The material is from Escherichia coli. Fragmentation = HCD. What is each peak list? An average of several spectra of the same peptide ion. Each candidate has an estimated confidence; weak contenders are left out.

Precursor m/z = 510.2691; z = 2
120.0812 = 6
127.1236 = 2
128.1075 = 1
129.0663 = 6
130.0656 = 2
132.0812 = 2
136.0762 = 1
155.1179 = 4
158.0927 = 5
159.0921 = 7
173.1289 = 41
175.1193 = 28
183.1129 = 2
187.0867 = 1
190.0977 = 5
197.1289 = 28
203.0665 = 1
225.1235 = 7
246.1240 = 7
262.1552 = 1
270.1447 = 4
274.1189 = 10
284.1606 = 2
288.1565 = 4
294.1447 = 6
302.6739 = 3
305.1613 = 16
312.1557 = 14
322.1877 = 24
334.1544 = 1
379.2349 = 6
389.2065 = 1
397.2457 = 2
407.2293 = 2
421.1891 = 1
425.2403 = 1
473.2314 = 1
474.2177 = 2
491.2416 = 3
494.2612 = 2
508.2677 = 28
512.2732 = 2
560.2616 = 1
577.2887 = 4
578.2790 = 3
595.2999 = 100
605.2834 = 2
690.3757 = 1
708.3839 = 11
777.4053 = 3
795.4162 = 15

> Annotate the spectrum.
y1 175.1193, y2 322.1877, y3 508.2677, y4 595.2999, y5 708.3839, y6 795.4162, b2 225.1235, b3 312.1557, b4 425.2403, b5 512.2732, y1-NH3 158.0927, y2-NH3 305.1613, y3-NH3 491.2416, y4-H2O 577.2887, y4-NH3 578.2790, y5-H2O 690.3757, y6-H2O 777.4053, y6-H2O²⁺ 389.2065, b3-H2O 294.1447, b4-H2O 407.2293, b5-H2O 494.2612, a2 197.1289, a3 284.1606, a4 397.2457, internal SW-CO 246.1240, internal SLS-H2O 270.1447, internal SW 274.1189, internal SLS 288.1565, internal WF 334.1544, internal SWF 421.1891, F immonium 120.0812, W immonium 159.0921

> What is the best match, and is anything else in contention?
Q[Gln->pyro-Glu]ISLSWFR
Conf.: 0.99

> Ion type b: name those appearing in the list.
b2, b3, b4 and b5.

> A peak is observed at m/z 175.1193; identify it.
m/z 175.1193 is assigned as y1, that is, the last residue (R), charge 1+.

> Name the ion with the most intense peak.
m/z 595.2999 = y4; the last 4 residues (SWFR), charge 1+.